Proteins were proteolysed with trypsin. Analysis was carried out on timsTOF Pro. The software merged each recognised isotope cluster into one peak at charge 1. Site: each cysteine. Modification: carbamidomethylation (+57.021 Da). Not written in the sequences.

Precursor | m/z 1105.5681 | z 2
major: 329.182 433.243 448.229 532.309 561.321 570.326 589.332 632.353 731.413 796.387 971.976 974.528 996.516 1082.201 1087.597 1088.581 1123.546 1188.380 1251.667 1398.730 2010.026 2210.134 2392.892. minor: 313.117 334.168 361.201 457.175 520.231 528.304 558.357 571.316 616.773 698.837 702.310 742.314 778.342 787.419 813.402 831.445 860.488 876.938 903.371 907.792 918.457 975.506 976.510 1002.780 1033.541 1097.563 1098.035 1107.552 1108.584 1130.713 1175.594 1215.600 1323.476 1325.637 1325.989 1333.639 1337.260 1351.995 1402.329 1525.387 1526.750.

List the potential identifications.
ISQLQNEFYLDQVALSWR
Reliability: secure, 99%

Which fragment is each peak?
361.201 y2
448.229 y3
561.321 y4
632.353 y5
731.413 y6
1087.597 y9
1526.750 y12
2010.026 y16
329.182 b3
570.326 b5
813.402 b7
1123.546 b9
996.516 y16-H2O^2+
796.387 b7-NH3
1333.639 b11-H2O
2210.134 precursor

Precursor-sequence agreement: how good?
Theory gives m/z 1105.5657; the error is then +2.2 ppm.

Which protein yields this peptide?
Collagen alpha-2(VI) chain (COL6A2, P12110), residues 78 to 95.

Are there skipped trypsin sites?
None.